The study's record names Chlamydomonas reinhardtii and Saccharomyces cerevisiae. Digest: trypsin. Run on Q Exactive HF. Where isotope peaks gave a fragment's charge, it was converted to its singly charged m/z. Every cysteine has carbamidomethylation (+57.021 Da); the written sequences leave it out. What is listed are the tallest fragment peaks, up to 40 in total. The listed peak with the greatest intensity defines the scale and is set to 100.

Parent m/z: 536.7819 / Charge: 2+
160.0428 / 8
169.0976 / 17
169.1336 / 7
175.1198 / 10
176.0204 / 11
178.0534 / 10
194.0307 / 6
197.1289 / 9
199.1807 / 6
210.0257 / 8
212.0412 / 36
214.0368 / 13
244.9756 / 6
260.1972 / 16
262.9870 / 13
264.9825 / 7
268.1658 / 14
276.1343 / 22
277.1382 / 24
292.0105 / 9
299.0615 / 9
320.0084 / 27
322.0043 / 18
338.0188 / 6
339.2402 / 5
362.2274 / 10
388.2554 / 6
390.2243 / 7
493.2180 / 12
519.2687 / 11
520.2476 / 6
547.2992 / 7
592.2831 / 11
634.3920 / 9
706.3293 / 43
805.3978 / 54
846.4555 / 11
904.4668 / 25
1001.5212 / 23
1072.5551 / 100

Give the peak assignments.
p (1072.5551) | y7 (805.3978) | y6 (706.3293) | y8 (904.4668) | y9 (1001.5212) | b2 (169.0976) | b3 (268.1658) | y4 (493.2180) | y5 (592.2831) | y1 (175.1198)

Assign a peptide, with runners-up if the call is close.
APVVNVCTGR [very strong]

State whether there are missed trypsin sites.
None.